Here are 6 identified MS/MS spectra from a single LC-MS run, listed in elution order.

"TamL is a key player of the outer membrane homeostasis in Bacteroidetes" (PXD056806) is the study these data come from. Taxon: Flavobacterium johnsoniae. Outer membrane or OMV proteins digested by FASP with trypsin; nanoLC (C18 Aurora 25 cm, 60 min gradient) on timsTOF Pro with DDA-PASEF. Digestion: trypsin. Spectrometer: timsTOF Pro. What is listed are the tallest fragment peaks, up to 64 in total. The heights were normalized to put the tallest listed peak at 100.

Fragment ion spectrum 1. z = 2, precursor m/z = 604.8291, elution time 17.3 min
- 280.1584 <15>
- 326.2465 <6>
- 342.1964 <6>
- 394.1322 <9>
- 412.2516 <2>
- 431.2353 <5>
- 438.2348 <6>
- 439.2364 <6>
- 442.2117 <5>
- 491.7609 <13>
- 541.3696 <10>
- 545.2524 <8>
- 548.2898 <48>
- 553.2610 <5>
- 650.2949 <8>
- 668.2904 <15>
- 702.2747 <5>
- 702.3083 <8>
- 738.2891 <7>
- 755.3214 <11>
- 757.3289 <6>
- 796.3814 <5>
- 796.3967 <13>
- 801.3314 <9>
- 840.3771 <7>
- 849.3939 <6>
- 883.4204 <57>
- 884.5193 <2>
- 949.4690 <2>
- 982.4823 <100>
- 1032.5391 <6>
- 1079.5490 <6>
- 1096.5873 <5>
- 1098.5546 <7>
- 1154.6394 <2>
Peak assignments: y3 +YQK (438.23); y4 +D (553.26); y5 +D (668.29); y6 +K (796.38); y7 +S (883.42); y7++ (442.21); y8 +V (982.48); y9++ +L (548.29); b3 +ILV (326.25); b5 +SK (541.37)
Best hit: ILVSKDDYQK (99%)

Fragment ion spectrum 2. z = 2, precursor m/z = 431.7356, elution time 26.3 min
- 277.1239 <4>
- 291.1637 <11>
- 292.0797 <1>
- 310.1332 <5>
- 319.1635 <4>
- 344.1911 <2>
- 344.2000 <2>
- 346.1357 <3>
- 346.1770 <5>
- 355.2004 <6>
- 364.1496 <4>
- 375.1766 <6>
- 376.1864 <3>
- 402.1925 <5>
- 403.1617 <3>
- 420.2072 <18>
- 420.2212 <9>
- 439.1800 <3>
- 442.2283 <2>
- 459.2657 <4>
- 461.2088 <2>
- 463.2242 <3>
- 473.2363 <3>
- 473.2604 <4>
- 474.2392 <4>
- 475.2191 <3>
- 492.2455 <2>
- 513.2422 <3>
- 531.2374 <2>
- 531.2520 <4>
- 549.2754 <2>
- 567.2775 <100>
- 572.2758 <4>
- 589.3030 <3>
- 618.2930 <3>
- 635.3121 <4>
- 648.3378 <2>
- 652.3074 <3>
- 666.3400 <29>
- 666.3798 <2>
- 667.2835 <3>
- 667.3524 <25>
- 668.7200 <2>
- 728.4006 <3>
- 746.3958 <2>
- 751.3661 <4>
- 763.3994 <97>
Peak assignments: y3 +SGK (291.16); y4 +E (420.21); y5 +F (567.28); y6 +V (666.34); y7 +P (763.40); y4-H2O (402.19); y5-H2O (549.28); y6-H2O (648.34); int(FES-H2O) (346.14); int(FES) (364.15); int(VFE) (376.19); int(PVFE) (473.24)
Best hit: VPVFESGK (99%)

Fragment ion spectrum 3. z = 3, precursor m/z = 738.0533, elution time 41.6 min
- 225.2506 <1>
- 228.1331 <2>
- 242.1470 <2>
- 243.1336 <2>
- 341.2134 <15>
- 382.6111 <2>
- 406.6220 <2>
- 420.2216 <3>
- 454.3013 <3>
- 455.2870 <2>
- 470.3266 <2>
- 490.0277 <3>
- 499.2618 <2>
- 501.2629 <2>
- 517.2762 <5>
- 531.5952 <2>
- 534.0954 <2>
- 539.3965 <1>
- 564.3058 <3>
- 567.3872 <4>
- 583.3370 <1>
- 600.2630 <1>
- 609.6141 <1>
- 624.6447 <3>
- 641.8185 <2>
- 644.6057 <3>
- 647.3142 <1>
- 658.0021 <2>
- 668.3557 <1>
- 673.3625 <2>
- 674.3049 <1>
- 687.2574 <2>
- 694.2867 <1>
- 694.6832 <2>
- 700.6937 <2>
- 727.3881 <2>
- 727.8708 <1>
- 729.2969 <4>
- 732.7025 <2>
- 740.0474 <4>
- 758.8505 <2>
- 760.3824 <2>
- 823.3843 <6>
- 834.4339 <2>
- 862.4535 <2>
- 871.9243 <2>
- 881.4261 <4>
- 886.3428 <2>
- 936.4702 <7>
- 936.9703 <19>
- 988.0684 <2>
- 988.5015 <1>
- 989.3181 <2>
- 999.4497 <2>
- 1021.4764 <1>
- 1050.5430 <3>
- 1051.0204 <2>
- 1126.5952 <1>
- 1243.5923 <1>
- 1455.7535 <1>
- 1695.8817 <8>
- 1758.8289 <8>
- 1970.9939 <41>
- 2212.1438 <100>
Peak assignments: y4 (420.22); y5 +P (517.28); y7 +GV (673.36); y8 +S (760.38); y11 +HKT (1126.60); y14++ +C(cam)TE (758.85); y15++ +E (823.38); y16 +L (1758.83); y17++ +I (936.47); y17+++ (624.64); y18 +V (1970.99); b2 +IQ (242.15); b3 +V (341.21); b4 +I (454.30); b5 +L (567.39); b15 (1695.88); y5-H2O (499.26); precursor (2212.14); int(VILE) (455.29)
Best hit: IQVILEC(cam)TEHKTSGVPGTSR (99%)

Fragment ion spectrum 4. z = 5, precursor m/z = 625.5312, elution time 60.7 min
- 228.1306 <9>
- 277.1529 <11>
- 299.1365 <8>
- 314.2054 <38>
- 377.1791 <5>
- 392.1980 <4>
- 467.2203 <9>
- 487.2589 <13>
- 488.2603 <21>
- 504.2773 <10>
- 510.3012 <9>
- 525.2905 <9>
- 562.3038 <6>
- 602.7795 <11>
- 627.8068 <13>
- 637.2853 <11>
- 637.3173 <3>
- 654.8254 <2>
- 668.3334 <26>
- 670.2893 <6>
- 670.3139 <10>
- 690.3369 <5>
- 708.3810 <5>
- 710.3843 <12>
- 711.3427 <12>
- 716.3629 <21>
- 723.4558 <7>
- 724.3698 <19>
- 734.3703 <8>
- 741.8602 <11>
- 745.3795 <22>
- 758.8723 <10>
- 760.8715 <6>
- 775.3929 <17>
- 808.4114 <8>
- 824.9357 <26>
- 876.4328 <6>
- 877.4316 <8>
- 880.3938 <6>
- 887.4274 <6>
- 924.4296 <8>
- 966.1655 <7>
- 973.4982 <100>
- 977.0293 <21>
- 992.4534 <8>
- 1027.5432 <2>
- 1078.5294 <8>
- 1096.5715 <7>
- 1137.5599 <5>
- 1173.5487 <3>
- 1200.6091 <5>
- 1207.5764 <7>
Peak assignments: y6 (775.39); y7 +T (876.43); y8 +P (973.50); y8++ (487.26); b2 +LY (277.15); b4 +NI (504.28); b7 +SPG (745.38); b10 +YQH (1173.55); int(SLL) (314.21)
Best hit: LYNISPGYQHPKDPNSLLIPTDVEKER (90%)

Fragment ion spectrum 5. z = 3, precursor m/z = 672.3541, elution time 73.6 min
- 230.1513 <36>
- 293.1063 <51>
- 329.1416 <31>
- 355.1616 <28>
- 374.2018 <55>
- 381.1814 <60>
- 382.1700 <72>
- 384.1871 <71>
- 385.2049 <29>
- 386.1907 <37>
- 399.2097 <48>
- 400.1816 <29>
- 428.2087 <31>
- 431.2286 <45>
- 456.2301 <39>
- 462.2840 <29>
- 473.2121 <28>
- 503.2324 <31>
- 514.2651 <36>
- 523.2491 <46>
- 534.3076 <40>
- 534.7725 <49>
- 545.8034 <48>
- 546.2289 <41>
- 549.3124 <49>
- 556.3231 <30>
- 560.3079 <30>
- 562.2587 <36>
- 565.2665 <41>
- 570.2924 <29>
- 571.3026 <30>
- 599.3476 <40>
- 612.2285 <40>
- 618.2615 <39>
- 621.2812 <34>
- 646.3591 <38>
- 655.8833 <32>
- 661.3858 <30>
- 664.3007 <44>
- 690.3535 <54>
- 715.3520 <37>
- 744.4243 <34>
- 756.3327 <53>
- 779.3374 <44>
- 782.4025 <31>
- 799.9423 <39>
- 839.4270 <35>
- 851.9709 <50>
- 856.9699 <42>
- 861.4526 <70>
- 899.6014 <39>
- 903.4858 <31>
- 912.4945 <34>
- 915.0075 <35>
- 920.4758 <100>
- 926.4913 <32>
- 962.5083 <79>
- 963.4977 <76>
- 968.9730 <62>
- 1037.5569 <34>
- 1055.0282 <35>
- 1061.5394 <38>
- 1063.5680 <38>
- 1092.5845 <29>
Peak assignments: y5 (549.31); y6 +P (646.36); y8 +TN (861.45); y8++ (431.23); y9 +T (962.51); b3 +EAQ (329.14); b4 +A (400.18); b6 +LG (570.29); y16-NH3++ (799.94); b4-H2O (382.17)
Best hit: EAQALGVLDGVTTNPSLMAK (90%)

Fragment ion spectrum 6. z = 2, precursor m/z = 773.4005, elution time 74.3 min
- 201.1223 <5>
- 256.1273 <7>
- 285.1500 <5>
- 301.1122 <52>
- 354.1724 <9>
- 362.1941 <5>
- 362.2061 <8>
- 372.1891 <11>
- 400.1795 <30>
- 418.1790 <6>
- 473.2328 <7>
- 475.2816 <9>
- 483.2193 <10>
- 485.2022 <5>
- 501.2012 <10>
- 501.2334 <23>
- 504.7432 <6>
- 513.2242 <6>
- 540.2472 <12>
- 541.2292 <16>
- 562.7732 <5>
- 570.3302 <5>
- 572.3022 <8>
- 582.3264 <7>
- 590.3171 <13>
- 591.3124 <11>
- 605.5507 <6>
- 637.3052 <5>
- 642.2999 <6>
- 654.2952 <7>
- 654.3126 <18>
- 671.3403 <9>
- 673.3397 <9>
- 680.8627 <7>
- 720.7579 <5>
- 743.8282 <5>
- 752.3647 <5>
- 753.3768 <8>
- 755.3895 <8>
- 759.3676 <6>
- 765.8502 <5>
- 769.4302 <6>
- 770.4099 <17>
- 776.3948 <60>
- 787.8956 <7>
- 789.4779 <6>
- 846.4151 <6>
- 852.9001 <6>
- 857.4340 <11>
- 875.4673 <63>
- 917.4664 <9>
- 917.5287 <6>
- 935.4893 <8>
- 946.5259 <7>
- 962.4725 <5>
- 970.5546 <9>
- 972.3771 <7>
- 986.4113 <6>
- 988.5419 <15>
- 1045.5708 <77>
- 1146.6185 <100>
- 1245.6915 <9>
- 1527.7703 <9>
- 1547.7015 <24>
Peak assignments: y3 +NTK (362.21); y4 +L (475.28); y5 +D (590.32); y6 +W (776.39); y7 +V (875.47); y8 +L (988.54); y9 +G (1045.57); y10 +T (1146.62); y11 +V (1245.69); b3 +DAN (301.11); b4 +V (400.18); b5 +T (501.23); b7 +GL (671.34); b8 +V (770.41); y5-H2O (572.30); y6-NH3 (759.37); y8-H2O (970.55); b5-H2O (483.22); b6-H2O (540.25); b6-NH3 (541.23); b7-NH3 (654.31); b8-NH3 (753.38); a4 (372.19); int(VT) (201.12)
Best hit: DANVTGLVWDLNTK (99%)